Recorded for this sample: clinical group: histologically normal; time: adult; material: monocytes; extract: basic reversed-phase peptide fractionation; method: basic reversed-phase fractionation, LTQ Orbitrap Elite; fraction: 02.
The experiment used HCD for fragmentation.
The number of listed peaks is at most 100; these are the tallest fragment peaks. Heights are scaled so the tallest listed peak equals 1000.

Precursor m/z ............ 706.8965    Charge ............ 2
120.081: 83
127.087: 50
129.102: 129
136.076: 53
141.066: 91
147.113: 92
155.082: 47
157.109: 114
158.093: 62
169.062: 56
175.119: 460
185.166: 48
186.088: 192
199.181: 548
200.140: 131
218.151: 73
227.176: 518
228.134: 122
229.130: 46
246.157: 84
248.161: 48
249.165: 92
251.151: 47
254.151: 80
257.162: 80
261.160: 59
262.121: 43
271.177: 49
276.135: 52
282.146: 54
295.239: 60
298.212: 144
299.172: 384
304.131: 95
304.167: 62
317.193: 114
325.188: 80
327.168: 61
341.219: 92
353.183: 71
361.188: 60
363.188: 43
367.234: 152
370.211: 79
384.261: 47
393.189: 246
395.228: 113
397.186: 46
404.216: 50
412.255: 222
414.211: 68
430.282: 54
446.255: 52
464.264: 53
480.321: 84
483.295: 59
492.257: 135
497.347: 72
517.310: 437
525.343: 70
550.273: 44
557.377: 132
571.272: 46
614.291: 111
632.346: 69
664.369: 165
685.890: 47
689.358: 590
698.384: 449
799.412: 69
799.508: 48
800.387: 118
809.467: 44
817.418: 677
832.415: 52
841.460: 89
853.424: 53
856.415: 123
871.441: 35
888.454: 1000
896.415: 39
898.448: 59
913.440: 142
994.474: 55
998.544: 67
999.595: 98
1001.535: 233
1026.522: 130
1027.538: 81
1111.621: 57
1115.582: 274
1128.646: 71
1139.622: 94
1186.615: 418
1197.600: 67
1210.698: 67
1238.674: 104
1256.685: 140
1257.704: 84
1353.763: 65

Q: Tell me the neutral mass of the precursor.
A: The expression (m/z − 1.00728) × 2 evaluates to 1411.778 Da.

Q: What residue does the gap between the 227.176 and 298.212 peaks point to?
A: A difference of 71.036 is observed; it matches alanine (A), residue mass 71.037.

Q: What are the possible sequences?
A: LLANLAQGDSLAAR
Reliability: firm
Alternative assignments: none in contention

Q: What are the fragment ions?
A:
157.11 y(1)-H2O
158.09 y(1)-NH3
175.12 y(1)
186.09 int(AN)
199.18 a(2)
200.14 int(NL-CO)
227.18 b(2)
228.13 int(NL)
229.13 y(2)-NH3
246.16 y(2)
298.21 b(3)
299.17 int(LAN)
317.19 y(3)
370.21 int(ANLA)
384.26 a(4)
395.23 b(4)-NH3
412.26 b(4)
430.28 y(4)
497.35 a(5)
517.31 y(5)
525.34 b(5)
689.36 y(7)
698.38 precursor-NH3²⁺
799.41 y(8)-H2O
800.39 y(8)-NH3
817.42 y(8)
888.45 y(9)
1001.54 y(10)
1115.58 y(11)
1186.62 y(12)
1238.67 b(13)